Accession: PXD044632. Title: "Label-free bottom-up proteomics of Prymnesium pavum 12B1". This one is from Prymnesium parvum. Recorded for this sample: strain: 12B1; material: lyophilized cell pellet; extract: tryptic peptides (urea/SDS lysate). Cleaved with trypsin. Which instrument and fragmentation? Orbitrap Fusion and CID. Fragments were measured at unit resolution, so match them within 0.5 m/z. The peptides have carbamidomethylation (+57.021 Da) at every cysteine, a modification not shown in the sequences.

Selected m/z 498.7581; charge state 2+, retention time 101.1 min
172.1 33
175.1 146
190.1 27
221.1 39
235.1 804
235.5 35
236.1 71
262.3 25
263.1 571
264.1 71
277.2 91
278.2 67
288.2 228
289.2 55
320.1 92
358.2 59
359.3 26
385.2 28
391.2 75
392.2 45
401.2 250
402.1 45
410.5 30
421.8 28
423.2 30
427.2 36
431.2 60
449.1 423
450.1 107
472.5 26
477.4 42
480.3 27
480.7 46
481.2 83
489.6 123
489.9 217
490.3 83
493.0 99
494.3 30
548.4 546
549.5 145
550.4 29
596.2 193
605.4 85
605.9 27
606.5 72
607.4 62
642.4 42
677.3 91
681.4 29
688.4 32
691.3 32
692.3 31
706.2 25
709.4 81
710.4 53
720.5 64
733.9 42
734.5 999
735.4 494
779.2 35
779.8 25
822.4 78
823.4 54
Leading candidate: DFGEFILR
Posterior probability: 0.99
Other possibilities: none found
Modifications: none; Formula: C47H69N11O13; Precursor mass error: -6.0 ppm; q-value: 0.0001; Taxon: Prymnesium parvum; Residues whose order the peaks leave open: D1-F2
Peak annotations:
  175.1 y_1
  288.2 y_2
  401.2 y_3
  548.4 y_4
  677.3 y_5
  734.5 y_6
  263.1 b_2
  320.1 b_3
  449.1 b_4
  596.2 b_5
  709.4 b_6
  822.4 b_7
  431.2 b_4-H2O
  691.3 b_6-H2O
  235.1 a_2
  489.9 parent-H2O²⁺
  402.1 y_3 isotope
  450.1 b_4 isotope
  549.5 y_4 isotope
  735.4 y_6 isotope